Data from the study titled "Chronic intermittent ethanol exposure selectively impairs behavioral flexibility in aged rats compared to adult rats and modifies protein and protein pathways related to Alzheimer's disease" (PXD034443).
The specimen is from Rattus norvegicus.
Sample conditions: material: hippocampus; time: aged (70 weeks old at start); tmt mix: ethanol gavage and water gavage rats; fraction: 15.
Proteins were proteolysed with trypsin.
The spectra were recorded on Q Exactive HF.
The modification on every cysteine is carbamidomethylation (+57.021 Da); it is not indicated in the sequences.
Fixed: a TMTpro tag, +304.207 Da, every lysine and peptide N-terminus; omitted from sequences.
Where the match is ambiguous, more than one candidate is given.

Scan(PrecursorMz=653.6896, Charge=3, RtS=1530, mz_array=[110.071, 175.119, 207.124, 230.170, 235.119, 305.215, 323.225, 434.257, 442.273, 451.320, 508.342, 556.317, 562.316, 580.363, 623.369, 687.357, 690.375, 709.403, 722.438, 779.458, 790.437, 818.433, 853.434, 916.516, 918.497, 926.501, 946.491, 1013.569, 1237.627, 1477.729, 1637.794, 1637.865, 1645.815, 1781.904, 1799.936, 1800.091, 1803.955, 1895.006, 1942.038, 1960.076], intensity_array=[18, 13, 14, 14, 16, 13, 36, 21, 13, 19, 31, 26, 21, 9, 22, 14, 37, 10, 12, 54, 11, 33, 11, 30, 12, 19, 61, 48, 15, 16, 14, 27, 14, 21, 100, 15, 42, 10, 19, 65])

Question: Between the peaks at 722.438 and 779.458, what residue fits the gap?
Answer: Gap of 57.020 observed, consistent with residue mass 57.021 for glycine (G).

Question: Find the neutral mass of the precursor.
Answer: A neutral mass of 1958.047 Da follows from (m/z − 1.00728) × 3.

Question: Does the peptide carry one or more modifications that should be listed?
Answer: No modifications to list.

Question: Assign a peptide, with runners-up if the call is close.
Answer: EQQQQPHGVDGK, probability 99%

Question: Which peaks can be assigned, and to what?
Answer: 451.320 -> y1, 508.342 -> y2, 623.369 -> y3, 722.438 -> y4, 779.458 -> y5, 916.516 -> y6, 1013.569 -> y7, 434.257 -> b1, 562.316 -> b2, 690.375 -> b3, 818.433 -> b4, 946.491 -> b5, 1237.627 -> b8, 790.437 -> a4, 918.497 -> a5, 207.124 -> internal PH-CO, 235.119 -> internal PH, 110.071 -> Imm-H, 305.215 -> whole tag

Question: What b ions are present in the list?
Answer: b1, b2, b3, b4, b5 and b8.

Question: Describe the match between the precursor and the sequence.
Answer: The m/z calculates to 653.6895, so the error is +0.1 ppm.

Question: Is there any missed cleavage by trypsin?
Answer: There are none.